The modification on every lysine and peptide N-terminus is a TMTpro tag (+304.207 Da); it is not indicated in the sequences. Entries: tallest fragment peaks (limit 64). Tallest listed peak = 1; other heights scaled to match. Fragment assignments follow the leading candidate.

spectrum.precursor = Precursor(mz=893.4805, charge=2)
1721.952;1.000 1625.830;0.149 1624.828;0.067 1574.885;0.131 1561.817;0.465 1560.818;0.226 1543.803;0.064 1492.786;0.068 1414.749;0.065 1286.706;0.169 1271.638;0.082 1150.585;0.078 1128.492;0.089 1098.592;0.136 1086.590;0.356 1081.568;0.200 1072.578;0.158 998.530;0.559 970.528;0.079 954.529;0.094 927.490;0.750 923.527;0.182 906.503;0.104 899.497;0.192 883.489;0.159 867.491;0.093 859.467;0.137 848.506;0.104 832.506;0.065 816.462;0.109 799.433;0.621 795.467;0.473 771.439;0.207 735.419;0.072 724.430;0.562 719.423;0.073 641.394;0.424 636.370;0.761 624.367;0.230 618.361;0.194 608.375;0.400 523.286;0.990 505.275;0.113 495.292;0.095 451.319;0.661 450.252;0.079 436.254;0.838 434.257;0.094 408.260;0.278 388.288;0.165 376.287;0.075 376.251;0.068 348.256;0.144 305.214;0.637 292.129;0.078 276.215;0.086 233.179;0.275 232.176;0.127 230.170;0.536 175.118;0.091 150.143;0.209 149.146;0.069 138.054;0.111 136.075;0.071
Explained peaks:
451.32 y1
641.39 y2
859.47 y4
1150.59 y6
436.25 b1
523.29 b2
636.37 b3
799.43 b4
927.49 b5
998.53 b6
624.37 y2-NH3
724.43 y3-CH4SO
795.47 y4-CH4SO
923.53 y5-CH4SO
1086.59 y6-CH4SO
1286.71 y8-CH4SO
505.28 b2-H2O
618.36 b3-H2O
1081.57 b7-CH4SO
1271.64 b8-CH4SO
408.26 a1
495.29 a2
608.38 a3
771.44 a4
899.50 a5
970.53 a6
292.13 int YQ
136.08 imm Y
305.21 intact tag
Leading candidate: MSIYQAM[Oxidation]W[Trp->Kynurenin]K
Confidence: highly likely
Alternative assignments: none in contention
Modified residues: oxidation on M7 and oxidation to kynurenine on W8
Formula: C68[13C]14H130N14[15N]4O21S2
Theoretical neutral mass: 1784.9450 Da
Error: +0.8 ppm
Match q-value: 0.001
From protein: Epiplakin (Eppk1, Q8R0W0)
Organism: Mus musculus
Neutral mass: 1784.946 Da
Stretches of unproven order: none

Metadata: The sample derives from Mus musculus. Sample conditions: strain: C57BL/6J; genotype: wild type; mixed in run: ages 6, 15, 24 and 30 months. Protease used: trypsin. The spectra were recorded on Orbitrap Fusion Lumos.